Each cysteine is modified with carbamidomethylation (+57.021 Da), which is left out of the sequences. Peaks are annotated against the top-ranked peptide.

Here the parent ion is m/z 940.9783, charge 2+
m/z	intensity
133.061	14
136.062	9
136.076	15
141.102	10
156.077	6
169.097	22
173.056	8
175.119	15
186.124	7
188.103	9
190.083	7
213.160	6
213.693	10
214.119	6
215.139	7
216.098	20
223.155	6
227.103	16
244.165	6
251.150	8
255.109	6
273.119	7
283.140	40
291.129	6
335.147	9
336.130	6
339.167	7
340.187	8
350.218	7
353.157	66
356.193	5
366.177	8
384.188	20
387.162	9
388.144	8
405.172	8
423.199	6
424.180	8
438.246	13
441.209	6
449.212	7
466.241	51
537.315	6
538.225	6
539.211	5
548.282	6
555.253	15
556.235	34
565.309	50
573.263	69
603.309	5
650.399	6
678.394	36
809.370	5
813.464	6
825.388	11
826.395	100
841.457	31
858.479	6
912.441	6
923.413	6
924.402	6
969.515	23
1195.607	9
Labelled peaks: 133.061 y1 | 190.083 y2 | 291.129 y3 | 405.172 y4 | 573.263 y6 | 912.441 y9 | 216.098 b2 | 353.157 b3 | 466.241 b4 | 565.309 b5 | 678.394 b6 | 841.457 b7 | 969.515 b8 | 1195.607 b10 | 173.056 y2-NH3 | 273.119 y3-H2O | 387.162 y4-H2O | 388.144 y4-NH3 | 555.253 y6-H2O | 556.235 y6-NH3 | 335.147 b3-H2O | 336.130 b3-NH3 | 449.212 b4-NH3 | 548.282 b5-NH3 | 188.103 a2 | 438.246 a4 | 537.315 a5 | 650.399 a6 | 813.464 a7 | 141.102 PA-CO internal | 169.097 PA internal | 213.160 IV internal | 223.155 HI-CO internal | 227.103 PE internal | 251.150 HI internal | 283.140 PAN internal | 340.187 PEI internal | 350.218 HIV internal | 384.188 PANT internal | 441.209 PANTG internal | 136.076 Imm-Y
Proposed peptide: TNHIVLYQPEIPANTGN, 99%
Molecular formula: C83H129N23O27 | Precursor error: -0.4 ppm | Share of listed intensity explained: 74% | Bond coverage: 13 of 16 | Specificity: one end was not made by the enzyme | Order taken from the database: T1-N2, P9-E10, P12-A13

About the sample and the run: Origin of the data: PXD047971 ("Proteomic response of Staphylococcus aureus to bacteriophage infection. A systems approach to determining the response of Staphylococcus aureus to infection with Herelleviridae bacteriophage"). This sample is of Staphylococcus aureus origin. Cells were lysed with lysostaphin and deoxycholate, reduced with TCEP, alkylated with chloroacetamide, precipitated with chloroform-methanol, digested with trypsin and desalted on C18. Analysis was by nanoLC reversed-phase C18 on a Q Exactive HF-X with nano-ESI. Sample details: strain: SA191REV (sequence type 239); material: cells; medium: LB. Proteins were digested with trypsin.